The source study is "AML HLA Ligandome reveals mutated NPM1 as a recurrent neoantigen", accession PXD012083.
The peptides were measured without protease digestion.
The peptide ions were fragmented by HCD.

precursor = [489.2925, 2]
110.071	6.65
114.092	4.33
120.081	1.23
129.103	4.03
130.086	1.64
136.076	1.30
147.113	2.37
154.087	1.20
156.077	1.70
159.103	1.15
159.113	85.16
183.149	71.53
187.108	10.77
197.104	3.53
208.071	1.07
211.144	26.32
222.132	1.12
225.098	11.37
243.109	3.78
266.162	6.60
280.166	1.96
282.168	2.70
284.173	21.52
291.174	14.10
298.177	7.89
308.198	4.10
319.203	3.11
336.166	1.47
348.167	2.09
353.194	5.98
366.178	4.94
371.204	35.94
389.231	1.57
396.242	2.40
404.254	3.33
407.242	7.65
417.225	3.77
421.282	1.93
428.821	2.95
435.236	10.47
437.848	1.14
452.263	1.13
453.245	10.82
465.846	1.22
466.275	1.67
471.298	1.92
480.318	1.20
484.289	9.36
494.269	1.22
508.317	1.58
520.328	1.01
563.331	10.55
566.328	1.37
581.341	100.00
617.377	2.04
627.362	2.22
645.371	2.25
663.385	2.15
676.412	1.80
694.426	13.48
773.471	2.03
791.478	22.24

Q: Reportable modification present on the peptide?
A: No reportable modification.

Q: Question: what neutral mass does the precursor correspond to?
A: With 1.00728 as the proton mass, (m/z − 1.00728) × 2 = 976.570 Da.

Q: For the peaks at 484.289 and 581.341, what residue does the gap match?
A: The gap amounts to 97.052; the matching residue is proline (P) at residue mass 97.053.

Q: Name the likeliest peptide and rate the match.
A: SVPLPISHK [99%]

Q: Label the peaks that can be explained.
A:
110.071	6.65 immonium H
114.092	4.33 unassigned
120.081	1.23 unassigned
129.103	4.03 y1-H2O
130.086	1.64 y1-NH3
136.076	1.30 unassigned
147.113	2.37 y1
154.087	1.20 unassigned
156.077	1.70 unassigned
159.103	1.15 unassigned
159.113	85.16 a2
183.149	71.53 internal PL-CO
187.108	10.77 b2
197.104	3.53 internal SH-CO
208.071	1.07 unassigned
211.144	26.32 internal PL
222.132	1.12 unassigned
225.098	11.37 internal SH
243.109	3.78 unassigned
266.162	6.60 y2-H2O
280.166	1.96 internal PIS-H2O
282.168	2.70 y5-H2O^2
284.173	21.52 y2
291.174	14.10 y5^2
298.177	7.89 internal PIS
308.198	4.10 internal PLP
319.203	3.11 unassigned
336.166	1.47 unassigned
348.167	2.09 unassigned
353.194	5.98 y3-H2O
366.178	4.94 unassigned
371.204	35.94 y3
389.231	1.57 unassigned
396.242	2.40 y7^2
404.254	3.33 unassigned
407.242	7.65 unassigned
417.225	3.77 unassigned
421.282	1.93 internal PLPI
428.821	2.95 unassigned
435.236	10.47 internal PISH
437.848	1.14 unassigned
452.263	1.13 unassigned
453.245	10.82 unassigned
465.846	1.22 unassigned
466.275	1.67 y4-H2O
471.298	1.92 unassigned
480.318	1.20 unassigned
484.289	9.36 y4
494.269	1.22 unassigned
508.317	1.58 internal PLPIS
520.328	1.01 unassigned
563.331	10.55 y5-H2O
566.328	1.37 unassigned
581.341	100.00 y5
617.377	2.04 unassigned
627.362	2.22 unassigned
645.371	2.25 internal PLPISH
663.385	2.15 unassigned
676.412	1.80 unassigned
694.426	13.48 unassigned
773.471	2.03 y7-H2O
791.478	22.24 y7

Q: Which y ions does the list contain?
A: y1, y2, y3, y4, y5 and y7.